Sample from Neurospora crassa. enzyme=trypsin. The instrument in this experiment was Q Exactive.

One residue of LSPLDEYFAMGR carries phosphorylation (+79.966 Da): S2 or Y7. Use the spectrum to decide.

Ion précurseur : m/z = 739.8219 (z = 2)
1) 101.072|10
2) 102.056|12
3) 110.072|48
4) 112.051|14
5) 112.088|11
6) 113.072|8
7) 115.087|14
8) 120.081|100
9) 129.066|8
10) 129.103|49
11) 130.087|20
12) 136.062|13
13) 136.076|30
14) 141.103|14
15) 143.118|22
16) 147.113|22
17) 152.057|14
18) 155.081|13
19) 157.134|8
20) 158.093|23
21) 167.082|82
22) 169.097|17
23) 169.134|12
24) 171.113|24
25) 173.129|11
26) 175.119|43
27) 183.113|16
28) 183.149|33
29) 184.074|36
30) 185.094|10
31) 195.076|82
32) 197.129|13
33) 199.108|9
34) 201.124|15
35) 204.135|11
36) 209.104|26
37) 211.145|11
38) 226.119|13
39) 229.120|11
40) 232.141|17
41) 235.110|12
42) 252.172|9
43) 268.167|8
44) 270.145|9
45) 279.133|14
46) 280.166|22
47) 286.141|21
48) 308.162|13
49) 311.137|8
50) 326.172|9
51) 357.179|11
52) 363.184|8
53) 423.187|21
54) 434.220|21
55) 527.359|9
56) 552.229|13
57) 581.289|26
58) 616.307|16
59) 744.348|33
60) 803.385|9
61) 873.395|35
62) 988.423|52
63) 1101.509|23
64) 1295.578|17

y6 at 744.348, y7 at 873.395 and y8 at 988.423 will fit S2 but will not fit Y7. The site turns out to be S2: LS[Phospho]PLDEYFAMGR.

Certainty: confident, 99%
Peaks accounted for: {"120.081": "imm F", "988.423": "y8", "175.119": "y1", "873.395": "y7", "744.348": "y6", "136.076": "imm Y", "581.289": "y5", "1101.509": "y9", "158.093": "y1-NH3", "280.166": "b3-H3PO4", "434.220": "y4", "232.141": "y2", "183.113": "b2-H3PO4", "102.056": "imm E", "112.088": "imm R-NH3", "326.172": "internal PLD", "363.184": "y3"}